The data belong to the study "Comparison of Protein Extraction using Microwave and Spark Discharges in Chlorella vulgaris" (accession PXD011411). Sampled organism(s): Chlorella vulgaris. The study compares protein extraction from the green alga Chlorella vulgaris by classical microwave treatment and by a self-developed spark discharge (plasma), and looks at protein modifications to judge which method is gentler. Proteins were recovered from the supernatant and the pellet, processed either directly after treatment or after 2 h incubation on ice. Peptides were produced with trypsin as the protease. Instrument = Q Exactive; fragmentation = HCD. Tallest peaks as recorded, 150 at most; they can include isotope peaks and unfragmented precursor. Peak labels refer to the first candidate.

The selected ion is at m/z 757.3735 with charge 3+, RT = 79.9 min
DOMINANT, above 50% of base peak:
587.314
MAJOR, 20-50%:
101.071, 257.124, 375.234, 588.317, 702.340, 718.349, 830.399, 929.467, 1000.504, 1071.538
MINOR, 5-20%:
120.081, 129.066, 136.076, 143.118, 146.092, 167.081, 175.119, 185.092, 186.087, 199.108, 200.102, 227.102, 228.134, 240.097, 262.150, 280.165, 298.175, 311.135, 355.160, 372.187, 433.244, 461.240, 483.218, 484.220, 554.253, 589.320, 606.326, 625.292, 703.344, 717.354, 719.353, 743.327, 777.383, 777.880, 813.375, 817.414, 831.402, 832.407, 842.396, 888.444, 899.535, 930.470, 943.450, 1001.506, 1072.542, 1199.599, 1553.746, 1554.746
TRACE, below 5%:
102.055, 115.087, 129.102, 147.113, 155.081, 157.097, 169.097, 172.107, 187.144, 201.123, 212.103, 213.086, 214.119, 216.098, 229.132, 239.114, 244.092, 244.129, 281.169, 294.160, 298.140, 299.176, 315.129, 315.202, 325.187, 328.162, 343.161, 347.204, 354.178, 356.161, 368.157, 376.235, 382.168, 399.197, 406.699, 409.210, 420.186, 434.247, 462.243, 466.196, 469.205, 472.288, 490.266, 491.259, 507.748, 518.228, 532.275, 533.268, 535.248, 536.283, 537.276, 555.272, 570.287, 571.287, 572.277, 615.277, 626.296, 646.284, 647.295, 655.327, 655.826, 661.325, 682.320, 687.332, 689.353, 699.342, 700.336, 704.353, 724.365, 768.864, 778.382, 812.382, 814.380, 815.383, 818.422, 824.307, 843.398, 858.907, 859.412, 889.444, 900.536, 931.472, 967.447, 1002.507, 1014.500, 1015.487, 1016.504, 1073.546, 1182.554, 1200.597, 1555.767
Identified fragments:
175.119  y1
347.204  y3
533.268  y5
661.325  y7
718.349  y8
817.414  y9
409.210  y9(2+)
888.444  y10
1016.504  y11
1071.538  y23(2+)
129.066  b1
200.102  b2
315.129  b3
615.277  b6
743.327  b7
842.396  b8
229.132  y2-NH3
700.336  y8-H2O
469.205  b5-H2O
101.071  a1
172.107  a2
186.087  GGA internal
214.119  VGG internal
228.134  AVG internal
257.124  GAQ internal
328.162  AQQ internal
399.197  AQQA internal
719.353  y8+i
818.422  y9+i
843.398  b8+i
889.444  y10+i
Top candidate: (+57.02)-AADTAQQVVGGAQQAVGGAADTAR
How sure: probable
Formula: C91H152N32O36
Precursor mass error: -2.7 ppm
Intensity explained: 23%
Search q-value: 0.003
Protein's organism: Chlorella vulgaris
Neutral mass: 2269.099 Da
Order taken from the database: T4-Q6, V9-Q13, G18-A19, A20-D21, T22-A23